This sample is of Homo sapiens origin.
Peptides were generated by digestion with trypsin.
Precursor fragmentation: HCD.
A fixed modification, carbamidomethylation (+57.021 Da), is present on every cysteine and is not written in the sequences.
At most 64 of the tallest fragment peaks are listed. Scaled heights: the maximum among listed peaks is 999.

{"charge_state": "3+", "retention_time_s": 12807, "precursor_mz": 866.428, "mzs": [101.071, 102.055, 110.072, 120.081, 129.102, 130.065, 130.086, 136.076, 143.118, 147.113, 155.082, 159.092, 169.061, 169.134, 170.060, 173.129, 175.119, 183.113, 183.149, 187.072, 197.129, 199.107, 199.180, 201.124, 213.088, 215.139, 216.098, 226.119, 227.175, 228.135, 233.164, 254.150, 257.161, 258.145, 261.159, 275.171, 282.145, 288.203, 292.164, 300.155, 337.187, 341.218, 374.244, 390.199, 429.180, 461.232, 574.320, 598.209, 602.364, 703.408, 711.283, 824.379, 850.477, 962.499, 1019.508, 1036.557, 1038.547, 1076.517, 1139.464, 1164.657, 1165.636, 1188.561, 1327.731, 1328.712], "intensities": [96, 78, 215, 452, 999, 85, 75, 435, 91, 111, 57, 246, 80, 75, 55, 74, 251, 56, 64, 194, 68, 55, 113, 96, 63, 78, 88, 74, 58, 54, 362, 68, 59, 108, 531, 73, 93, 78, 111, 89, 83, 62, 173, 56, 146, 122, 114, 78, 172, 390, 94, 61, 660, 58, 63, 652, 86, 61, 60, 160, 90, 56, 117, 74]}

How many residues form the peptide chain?
The peptide is 21 residues long.

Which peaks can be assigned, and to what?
{"175.119": "y_1", "288.203": "y_2", "602.364": "y_5", "703.408": "y_6", "850.477": "y_7", "1036.557": "y_8", "1164.657": "y_9", "1327.731": "y_10", "1019.508": "y_16²⁺", "187.072": "b_2", "300.155": "b_3", "574.320": "y_9-NH3²⁺", "169.061": "b_2-H2O", "282.145": "b_3-H2O", "429.180": "b_4-H2O", "1139.464": "b_10-H2O", "102.055": "a_1", "216.098": "int SQ", "228.135": "int QV", "292.164": "int YK", "341.218": "int QVI", "101.071": "Q immonium", "110.072": "H immonium", "120.081": "F immonium", "136.076": "Y immonium", "159.092": "W immonium"}

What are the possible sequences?
EGLM[Oxidation]LDSHEELYKWFTSQVIR, 99%